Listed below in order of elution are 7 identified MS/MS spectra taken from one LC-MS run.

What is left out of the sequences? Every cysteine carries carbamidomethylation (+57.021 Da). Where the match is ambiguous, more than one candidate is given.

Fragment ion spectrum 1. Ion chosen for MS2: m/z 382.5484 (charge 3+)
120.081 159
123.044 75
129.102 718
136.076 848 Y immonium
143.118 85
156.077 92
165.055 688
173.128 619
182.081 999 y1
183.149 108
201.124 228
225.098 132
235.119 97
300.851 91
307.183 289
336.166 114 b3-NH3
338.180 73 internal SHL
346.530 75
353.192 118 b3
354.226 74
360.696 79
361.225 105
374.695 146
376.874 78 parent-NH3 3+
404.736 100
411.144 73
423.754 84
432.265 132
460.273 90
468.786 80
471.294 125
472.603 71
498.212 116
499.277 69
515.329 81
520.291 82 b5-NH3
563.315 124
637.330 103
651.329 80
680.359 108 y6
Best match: KSHLAKEGLY
Confidence in the match: 0.85
Elemental formula: C52H84N14O15; Intensity explained: 32%

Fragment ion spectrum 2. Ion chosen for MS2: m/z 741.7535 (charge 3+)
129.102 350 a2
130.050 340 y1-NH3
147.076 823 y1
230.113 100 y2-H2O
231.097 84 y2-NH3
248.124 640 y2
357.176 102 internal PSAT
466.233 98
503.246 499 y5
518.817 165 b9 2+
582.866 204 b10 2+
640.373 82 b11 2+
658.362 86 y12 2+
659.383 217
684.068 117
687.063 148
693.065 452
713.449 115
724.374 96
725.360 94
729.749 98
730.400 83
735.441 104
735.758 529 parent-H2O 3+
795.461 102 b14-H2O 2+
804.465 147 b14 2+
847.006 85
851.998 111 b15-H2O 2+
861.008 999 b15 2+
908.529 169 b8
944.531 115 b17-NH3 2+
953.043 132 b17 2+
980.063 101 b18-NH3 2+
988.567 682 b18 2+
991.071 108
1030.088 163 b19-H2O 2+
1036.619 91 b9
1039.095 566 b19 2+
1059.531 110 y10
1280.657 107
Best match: GVQRPKLEKKDAKEIPSATQ
Confidence in the match: 0.90
Elemental formula: C96H167N29O31; Intensity explained: 80%

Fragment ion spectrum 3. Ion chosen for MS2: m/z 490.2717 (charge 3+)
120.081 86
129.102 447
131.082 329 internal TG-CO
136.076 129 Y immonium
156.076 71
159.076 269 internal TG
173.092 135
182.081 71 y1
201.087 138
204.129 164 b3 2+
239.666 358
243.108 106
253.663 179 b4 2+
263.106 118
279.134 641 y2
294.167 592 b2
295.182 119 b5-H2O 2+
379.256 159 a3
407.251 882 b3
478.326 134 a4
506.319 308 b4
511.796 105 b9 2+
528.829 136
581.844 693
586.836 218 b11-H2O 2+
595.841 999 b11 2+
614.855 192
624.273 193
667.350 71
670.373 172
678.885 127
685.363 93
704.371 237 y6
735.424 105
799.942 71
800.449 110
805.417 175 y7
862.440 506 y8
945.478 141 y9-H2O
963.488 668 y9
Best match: RHIVTGTTRPAPY
Confidence in the match: 0.99
Elemental formula: C65H105N21O18; Intensity explained: 67%

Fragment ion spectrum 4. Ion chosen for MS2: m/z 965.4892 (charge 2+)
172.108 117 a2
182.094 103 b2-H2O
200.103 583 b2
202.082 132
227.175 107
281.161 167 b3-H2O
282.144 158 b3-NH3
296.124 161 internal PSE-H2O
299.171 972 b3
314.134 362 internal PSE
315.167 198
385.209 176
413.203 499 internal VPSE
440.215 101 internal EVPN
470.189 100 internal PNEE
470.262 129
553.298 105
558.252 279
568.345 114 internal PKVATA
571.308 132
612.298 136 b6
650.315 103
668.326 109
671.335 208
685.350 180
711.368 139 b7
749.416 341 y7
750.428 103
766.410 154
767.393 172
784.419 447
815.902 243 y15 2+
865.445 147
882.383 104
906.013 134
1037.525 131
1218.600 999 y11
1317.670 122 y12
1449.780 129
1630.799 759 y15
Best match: QAVPSEVPNEEPKVATAY as its M+1 isotope
Confidence in the match: 0.90
Elemental formula: C85H133N21O30; Intensity explained: 65%

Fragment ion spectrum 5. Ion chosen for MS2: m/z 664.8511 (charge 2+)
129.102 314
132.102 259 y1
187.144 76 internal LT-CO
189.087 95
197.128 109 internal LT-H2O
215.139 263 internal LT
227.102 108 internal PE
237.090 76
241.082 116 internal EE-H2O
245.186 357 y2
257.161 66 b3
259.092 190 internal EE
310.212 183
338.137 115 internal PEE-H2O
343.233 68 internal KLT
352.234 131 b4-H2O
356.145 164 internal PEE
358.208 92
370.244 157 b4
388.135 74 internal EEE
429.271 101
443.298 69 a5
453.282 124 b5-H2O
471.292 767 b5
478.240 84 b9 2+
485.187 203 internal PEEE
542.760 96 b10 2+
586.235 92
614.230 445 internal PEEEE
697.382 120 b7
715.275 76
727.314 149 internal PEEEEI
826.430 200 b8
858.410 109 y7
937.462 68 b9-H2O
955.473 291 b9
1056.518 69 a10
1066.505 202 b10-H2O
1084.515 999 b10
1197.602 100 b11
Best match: GAKLTPEEEEIL
Confidence in the match: 0.99
Elemental formula: C58H97N13O22; Intensity explained: 86%

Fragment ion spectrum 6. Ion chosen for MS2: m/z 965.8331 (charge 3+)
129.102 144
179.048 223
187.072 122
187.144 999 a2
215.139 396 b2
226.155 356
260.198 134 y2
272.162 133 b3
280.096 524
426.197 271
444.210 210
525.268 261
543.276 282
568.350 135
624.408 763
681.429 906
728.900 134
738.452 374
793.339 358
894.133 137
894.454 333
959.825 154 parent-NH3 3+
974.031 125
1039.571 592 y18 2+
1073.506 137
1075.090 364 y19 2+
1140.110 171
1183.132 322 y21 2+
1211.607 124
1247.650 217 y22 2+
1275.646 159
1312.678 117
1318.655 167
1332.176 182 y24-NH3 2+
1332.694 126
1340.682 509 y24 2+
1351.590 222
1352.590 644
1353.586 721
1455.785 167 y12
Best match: TLGEESEAPGQRALPSEELNRQLEKL as its M+1 isotope
Confidence in the match: 0.90
Elemental formula: C122H204N36O45; Intensity explained: 34%

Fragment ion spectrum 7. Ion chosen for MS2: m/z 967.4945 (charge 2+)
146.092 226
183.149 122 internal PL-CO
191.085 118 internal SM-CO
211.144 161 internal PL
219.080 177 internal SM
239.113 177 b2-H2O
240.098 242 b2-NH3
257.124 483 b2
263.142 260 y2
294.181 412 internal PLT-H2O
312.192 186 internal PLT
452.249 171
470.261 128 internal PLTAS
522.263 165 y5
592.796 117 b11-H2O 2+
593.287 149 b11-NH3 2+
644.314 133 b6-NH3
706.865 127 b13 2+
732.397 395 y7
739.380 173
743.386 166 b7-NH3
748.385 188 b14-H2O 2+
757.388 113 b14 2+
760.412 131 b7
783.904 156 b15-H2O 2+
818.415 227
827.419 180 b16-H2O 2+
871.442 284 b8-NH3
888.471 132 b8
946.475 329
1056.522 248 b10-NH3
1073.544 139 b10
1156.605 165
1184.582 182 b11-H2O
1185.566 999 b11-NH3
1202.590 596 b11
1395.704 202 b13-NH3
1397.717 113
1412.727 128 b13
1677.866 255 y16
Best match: QQPAVHVQGQEPLTASML
Confidence in the match: 0.90
Elemental formula: C83H136N24O27S; Intensity explained: 84%

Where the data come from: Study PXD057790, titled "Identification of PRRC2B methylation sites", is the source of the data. Organism of origin: Homo sapiens. Sample conditions: strain: HEK 293T; extract: chymotrypsin digest. Cleaved with chymotrypsin. Instrument = Q Exactive; fragmentation = HCD.